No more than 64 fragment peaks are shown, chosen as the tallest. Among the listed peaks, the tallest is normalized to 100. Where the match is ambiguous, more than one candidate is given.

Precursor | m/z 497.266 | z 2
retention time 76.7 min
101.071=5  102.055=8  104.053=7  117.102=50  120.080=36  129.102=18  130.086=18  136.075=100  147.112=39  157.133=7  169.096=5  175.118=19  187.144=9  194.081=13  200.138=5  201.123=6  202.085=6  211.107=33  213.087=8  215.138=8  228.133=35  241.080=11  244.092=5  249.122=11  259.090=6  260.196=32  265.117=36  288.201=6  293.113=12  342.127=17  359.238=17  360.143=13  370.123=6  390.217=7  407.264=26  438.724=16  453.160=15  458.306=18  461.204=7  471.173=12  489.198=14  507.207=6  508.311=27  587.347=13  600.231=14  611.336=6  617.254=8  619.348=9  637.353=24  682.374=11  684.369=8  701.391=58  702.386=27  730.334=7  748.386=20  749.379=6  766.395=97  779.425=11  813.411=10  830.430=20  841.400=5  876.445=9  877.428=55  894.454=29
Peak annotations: 147.112 y1 +K, 260.196 y2 +L, 407.264 y3 +F, 508.311 y4 +T, 637.353 y5 +E, 766.395 y6 +E, 894.454 y7 +Q, 228.133 b2 +VQ, 129.102 y1-H2O, 130.086 y1-NH3, 619.348 y5-H2O, 748.386 y6-H2O, 876.445 y7-H2O, 877.428 y7-NH3, 438.724 y7-H2O 2+, 211.107 b2-NH3, 200.138 a2, 241.080 EE-H2O internal, 249.122 TF internal, 259.090 EE internal, 507.207 EETF internal, 101.071 immonium Q, 102.055 immonium E, 120.080 immonium F
Proposed peptides:
* VQEETFLK (very strong)
Monoisotopic mass: 992.5179 Da; Explained intensity: 48%; Backbone bonds with an ion: 7 of 7; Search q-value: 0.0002; From protein: Peptidoglycan binding protein CsiV (VC_1887, Q9KQW1); Position in protein: 225-232; Neutral mass: 992.517 Da

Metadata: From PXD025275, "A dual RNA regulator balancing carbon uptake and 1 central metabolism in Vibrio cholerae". The sample under study is from Vibrio cholerae O1 biovar El Tor str. N16961. Recorded for this sample: material: cell lysate immunoprecipitate; genotype: wild type with SPA-tagged vcdP over-expression plasmid; treatment: anti-FLAG pull-down; medium: LB; time: mid-log phase. Digested with trypsin. Measured on Q Exactive Plus (HCD).